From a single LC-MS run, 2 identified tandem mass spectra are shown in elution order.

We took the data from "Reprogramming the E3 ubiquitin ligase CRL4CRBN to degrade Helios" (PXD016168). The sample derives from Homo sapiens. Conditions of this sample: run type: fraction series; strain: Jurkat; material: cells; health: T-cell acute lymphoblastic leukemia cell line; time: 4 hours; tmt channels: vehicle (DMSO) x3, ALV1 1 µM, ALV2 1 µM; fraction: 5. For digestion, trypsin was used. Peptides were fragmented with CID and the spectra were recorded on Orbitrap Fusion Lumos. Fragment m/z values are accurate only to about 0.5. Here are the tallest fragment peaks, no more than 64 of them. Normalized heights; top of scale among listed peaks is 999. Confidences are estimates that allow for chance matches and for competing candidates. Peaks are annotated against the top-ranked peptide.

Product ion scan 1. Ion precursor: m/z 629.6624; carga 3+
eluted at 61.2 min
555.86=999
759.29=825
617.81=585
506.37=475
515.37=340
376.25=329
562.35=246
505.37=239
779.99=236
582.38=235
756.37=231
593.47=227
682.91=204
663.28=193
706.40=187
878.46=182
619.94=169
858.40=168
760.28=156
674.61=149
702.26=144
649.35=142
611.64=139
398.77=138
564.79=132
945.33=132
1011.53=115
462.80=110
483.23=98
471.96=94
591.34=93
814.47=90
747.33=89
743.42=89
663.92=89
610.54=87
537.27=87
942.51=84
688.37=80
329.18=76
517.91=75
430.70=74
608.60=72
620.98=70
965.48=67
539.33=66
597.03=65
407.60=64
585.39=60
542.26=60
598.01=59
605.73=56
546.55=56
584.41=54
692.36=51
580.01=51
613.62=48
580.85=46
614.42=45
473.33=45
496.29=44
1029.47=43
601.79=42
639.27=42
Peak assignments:
* 329.18 = b1+
* 376.25 = y1+
* 483.23 = b7++
* 496.29 = y8-H2O++
* 505.37 = y2+ or y8++
* 517.91 = b8-H2O++
* 562.35 = y3+
* 582.38 = b9-H2O++
* 591.34 = b9++
* 619.94 = b10++
* 649.35 = y4+
* 682.91 = b12-H2O++
* 688.37 = y5-H2O+
* 692.36 = b4+
* 706.40 = y5+
* 747.33 = b13-H2O++
* 756.37 = b13++
* 779.99 = y13++
* 878.46 = b6+
* 965.48 = b7+
Possible peptides: {"[TMT6plex]-VSEFSVSSEGSGEK[TMT6plex]": "99%"}

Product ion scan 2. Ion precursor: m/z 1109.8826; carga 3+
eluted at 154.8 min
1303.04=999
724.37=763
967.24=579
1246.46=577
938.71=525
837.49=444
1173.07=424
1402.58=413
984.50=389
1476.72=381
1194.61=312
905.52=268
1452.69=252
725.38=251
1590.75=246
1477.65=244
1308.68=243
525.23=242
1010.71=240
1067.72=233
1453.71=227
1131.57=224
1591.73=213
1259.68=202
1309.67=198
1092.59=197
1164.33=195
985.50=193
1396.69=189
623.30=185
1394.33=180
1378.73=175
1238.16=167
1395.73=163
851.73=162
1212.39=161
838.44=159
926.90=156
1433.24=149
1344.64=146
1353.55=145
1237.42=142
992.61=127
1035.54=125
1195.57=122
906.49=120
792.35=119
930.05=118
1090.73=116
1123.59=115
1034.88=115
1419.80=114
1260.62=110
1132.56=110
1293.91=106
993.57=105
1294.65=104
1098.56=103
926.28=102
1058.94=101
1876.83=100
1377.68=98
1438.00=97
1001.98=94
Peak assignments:
* 525.23 = b3+
* 623.30 = y3+
* 724.37 = y4+
* 725.38 = y4+ isotope
* 792.35 = b6+
* 837.49 = y5+
* 838.44 = y5+ isotope
* 905.52 = b7+
* 906.49 = b7+ isotope
* 926.90 = b17++
* 938.71 = y14++
* 967.24 = y15++
* 984.50 = y6+
* 985.50 = y6+ isotope
* 992.61 = b8+
* 1010.71 = y16++
* 1034.88 = b19++
* 1067.72 = y17++
* 1123.59 = b9+
* 1131.57 = y7+
* 1132.56 = y7+ isotope
* 1194.61 = b10+
* 1195.57 = b10+ isotope
* 1212.39 = y20++
* 1246.46 = b22++
* 1259.68 = y8+
* 1260.62 = y8+ isotope
* 1303.04 = b23++
* 1308.68 = b11+
* 1309.67 = b11+ isotope
* 1353.55 = y23++ or b24++
* 1377.68 = b12-H2O+
* 1378.73 = b12-NH3+
* 1395.73 = b12+
* 1402.58 = y24++
* 1419.80 = y9+
* 1433.24 = b25++
* 1438.00 = y25++
* 1452.69 = b13+
* 1453.71 = b13+ isotope
* 1476.72 = y10+
* 1477.65 = y10+ isotope
* 1590.75 = y11+
* 1591.73 = y11+ isotope
Possible peptides: {"[TMT6plex]-HSAPGLLSMANSGPSTNGC[Carbamidomethyl]QFFITC[Carbamidomethyl]SK[TMT6plex]": "99%"}